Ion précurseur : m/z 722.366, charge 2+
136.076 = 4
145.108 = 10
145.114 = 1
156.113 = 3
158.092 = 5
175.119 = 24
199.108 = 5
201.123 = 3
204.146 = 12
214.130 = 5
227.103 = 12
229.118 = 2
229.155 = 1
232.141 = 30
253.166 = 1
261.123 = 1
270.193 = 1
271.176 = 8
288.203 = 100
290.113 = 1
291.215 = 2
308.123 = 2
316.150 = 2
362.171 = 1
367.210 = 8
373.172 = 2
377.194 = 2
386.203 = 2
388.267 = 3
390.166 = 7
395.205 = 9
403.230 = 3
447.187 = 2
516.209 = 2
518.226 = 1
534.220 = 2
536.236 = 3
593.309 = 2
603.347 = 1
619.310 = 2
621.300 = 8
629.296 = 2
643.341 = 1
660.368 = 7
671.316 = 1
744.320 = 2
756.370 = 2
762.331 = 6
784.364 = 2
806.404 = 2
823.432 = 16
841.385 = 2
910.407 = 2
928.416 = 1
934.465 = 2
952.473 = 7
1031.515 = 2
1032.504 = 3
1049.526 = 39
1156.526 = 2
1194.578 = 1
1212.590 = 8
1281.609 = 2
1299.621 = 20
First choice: (itraq4)-SYPEYGSLDLR (confidence 99%)
Mods: an iTRAQ 4-plex tag on the N-terminus; Elemental formula: C62[13C]3H98N15[15N]O21; Monoisotopic mass: 1442.7163 Da; Share of listed intensity explained: 86%; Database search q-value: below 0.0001; From protein: Beta-defensin 41 (Defb41, Q30KP6); Location: 22-32; Species: Mus musculus; Neutral mass: 1442.717 Da; Residues whose order the peaks leave open: none
Labelled peaks:
y2: 288.203
y9: 1049.526
b1: 232.141
y1: 175.119
y7: 823.432
a1: 204.146
int(PE): 227.103
cleaved tag: 145.108
b2: 395.205
b4: 621.300
y10: 1212.590
a2: 367.210
y2-NH3: 271.176
y8: 952.473
y6: 660.368
int(YPE): 390.166
int(PE-CO): 199.108
y1-NH3: 158.092
imm Y: 136.076
int(SL): 201.123
y9-NH3: 1032.504
y3: 403.230
int(PEYG): 447.187
int(GSLD): 373.172
y3-NH3: 386.203
y9-H2O: 1031.515
int(LD): 229.118
b5: 784.364
int(YGS): 308.123
b7-H2O: 910.407
b9: 1156.526
a5: 756.370
int(SLD): 316.150
a4: 593.309
y7-NH3: 806.404
int(PEYGS): 534.220
y8-H2O: 934.465
b2-H2O: 377.194
b6: 841.385
int(YP): 261.123
y5: 603.347
y6-NH3: 643.341
b7: 928.416
y2-H2O: 270.193
y10-H2O: 1194.578
int(YGS-H2O): 290.113

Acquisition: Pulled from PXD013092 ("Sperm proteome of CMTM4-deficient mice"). Species sampled: Mus musculus. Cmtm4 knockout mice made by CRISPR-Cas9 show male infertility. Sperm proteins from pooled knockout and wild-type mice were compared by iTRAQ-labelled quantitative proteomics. Experimental condition: material: sperm; itraq mix: Cmtm4 knockout and wild type. Enzymatic digestion was performed using trypsin. Acquisition instrument: Q Exactive.